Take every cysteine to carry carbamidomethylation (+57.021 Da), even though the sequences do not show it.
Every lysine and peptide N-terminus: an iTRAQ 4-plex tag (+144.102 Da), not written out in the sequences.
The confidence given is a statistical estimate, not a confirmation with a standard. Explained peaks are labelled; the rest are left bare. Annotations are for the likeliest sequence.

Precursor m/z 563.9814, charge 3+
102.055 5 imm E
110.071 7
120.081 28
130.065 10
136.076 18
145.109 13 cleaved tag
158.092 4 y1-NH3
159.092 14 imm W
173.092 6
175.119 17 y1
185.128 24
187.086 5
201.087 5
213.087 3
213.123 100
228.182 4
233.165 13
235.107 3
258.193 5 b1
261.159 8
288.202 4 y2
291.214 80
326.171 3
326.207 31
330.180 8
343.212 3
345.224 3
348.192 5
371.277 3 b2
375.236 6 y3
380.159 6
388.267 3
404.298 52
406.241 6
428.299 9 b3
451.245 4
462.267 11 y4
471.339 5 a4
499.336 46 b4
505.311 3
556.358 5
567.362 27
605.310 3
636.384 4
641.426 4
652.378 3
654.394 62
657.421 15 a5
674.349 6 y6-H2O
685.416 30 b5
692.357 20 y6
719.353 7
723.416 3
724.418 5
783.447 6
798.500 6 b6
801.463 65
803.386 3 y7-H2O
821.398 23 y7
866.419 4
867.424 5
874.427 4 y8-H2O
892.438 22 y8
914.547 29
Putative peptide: ILGAWLAEETSSLR, probability 0.99
Formula: C73[13C]3H124N19[15N]O23 | Theoretical neutral mass: 1688.9219 Da | Mass error: +0.3 ppm | Backbone bonds with an ion: 12 of 13 | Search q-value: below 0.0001 | From protein: Neurochondrin (Ncdn, Q9Z0E0) | Position in protein: 398-411 | Species: Mus musculus | Neutral mass: 1688.922 Da | Order not fixed by the main ion series: E9-T10

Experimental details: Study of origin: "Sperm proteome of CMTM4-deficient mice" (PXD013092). Sample origin: Mus musculus. For digestion, trypsin was used. Measured on Q Exactive.